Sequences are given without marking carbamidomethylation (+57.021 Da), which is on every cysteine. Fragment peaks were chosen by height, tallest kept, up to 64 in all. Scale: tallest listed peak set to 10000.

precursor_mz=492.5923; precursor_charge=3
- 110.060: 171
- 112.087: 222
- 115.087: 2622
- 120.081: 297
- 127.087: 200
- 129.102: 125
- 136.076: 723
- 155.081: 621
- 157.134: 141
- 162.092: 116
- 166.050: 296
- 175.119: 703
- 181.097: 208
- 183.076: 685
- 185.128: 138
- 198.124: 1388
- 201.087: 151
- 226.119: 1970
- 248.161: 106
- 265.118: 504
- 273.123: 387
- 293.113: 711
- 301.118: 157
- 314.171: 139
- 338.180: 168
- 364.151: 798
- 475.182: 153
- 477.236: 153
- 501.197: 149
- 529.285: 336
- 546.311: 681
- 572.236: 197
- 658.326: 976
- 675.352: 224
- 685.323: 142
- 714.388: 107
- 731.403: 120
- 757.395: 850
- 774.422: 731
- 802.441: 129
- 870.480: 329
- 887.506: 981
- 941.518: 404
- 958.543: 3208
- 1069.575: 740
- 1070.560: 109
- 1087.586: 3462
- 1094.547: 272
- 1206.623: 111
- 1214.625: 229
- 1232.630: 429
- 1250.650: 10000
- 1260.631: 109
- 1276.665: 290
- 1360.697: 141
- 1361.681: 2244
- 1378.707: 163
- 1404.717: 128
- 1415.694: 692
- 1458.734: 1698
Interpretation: [Delta:H(2)C(2)]-AQYEALVETNRR
ID confidence: 80%
Neutral mass: 1474.755 Da
Labelled peaks: {"112.087": "imm(R-NH3)", "136.076": "imm(Y)", "157.134": "int AL-CO", "175.119": "y1", "183.076": "int EA-H2O", "185.128": "int AL", "198.124": "a2", "201.087": "int EA", "226.119": "b2", "265.118": "int YE-CO", "293.113": "int YE", "314.171": "int EAL", "338.180": "y5++", "364.151": "int YEA", "477.236": "int YEAL", "501.197": "b4-NH3", "529.285": "y4-NH3", "546.311": "y4", "572.236": "b5-NH3", "658.326": "y5-NH3", "675.352": "y5", "685.323": "b6-NH3", "757.395": "y6-NH3", "774.422": "y6", "870.480": "y7-NH3", "887.506": "y7", "941.518": "y8-NH3", "958.543": "y8", "1069.575": "y9-H2O", "1070.560": "y9-NH3", "1087.586": "y9", "1232.630": "y10-H2O", "1250.650": "y10", "1360.697": "y11-H2O", "1361.681": "y11-NH3", "1378.707": "y11"}

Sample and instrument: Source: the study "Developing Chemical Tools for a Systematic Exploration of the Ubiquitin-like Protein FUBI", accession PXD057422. The biological source of the sample is Homo sapiens. Sample conditions: strain: HEK293T; material: cell lysate pulldown; extract: neutravidin affinity pulldown. Digest: trypsin. What were the spectra measured on? Orbitrap Exploris 480. Where isotope peaks gave a fragment's charge, it was converted to its singly charged m/z.